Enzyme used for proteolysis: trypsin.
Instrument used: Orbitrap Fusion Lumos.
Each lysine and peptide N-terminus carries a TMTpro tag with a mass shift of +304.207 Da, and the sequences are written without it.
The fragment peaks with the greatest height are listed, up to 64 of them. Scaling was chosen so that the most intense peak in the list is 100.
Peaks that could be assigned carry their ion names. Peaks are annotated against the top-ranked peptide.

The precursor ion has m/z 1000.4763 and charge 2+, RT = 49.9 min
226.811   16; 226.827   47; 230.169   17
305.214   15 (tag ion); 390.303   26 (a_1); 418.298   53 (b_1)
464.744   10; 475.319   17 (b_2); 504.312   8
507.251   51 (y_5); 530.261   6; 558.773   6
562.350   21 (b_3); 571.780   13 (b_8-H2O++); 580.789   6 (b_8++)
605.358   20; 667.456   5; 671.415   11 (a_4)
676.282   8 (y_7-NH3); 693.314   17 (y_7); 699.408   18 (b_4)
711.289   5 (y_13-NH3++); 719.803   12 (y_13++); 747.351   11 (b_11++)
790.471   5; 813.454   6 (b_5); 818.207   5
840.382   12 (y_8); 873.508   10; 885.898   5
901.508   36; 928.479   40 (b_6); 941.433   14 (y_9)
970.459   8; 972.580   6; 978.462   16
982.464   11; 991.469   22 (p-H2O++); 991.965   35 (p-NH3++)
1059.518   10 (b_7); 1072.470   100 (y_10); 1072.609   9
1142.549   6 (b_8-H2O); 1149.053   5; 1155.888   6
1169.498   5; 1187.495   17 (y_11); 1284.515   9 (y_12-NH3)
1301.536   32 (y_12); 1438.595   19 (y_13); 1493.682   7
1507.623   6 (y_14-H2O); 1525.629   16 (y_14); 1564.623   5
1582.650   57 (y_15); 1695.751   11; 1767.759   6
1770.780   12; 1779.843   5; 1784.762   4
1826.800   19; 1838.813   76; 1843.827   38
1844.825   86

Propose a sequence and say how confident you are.
LGSHNDMTFGEGTSSR (prob. 99%)

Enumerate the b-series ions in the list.
b1, b2, b3, b4, b5, b6, b7, b8 and b11.

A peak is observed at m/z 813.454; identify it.
The ion at m/z 813.454 is b_5, corresponding to the first 5 residues (LGSHN), charge 1+.

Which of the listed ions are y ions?
y5, y7, y8, y9, y10, y11, y12, y13, y14 and y15.

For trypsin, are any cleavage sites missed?
Missed cleavages: none.